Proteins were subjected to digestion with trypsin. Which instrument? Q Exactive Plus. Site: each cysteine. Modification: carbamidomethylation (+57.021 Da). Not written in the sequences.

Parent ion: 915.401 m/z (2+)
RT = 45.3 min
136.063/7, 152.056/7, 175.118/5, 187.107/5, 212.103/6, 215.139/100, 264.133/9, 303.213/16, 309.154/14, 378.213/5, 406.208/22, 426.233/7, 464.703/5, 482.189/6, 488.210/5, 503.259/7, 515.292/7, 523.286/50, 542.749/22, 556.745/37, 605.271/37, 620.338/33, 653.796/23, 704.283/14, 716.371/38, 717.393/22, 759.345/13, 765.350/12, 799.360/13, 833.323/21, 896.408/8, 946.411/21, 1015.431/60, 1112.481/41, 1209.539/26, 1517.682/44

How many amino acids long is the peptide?
It contains 16 residues.

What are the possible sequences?
TDSREDEIS(+79.97)PPPPNPV (confident, 99%)

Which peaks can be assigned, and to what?
215.139: y2, 426.233: y4, 523.286: y5, 620.338: y6, 717.393: y7, 704.283: b6, 833.323: b7, 946.411: b8, 464.703: b8-H2O(2+), 1015.431: b9-H3PO4, 1112.481: b10-H3PO4, 556.745: b10-H3PO4(2+), 1209.539: b11-H3PO4, 605.271: b11-H3PO4(2+), 653.796: b12-H3PO4(2+), 1517.682: b14-H3PO4, 759.345: b14-H3PO4(2+), 212.103: int PN, 309.154: int PPN, 406.208: int PPPN, 488.210: int DSRE, 503.259: int PPPPN

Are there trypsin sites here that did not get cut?
Missed after R4; count 1.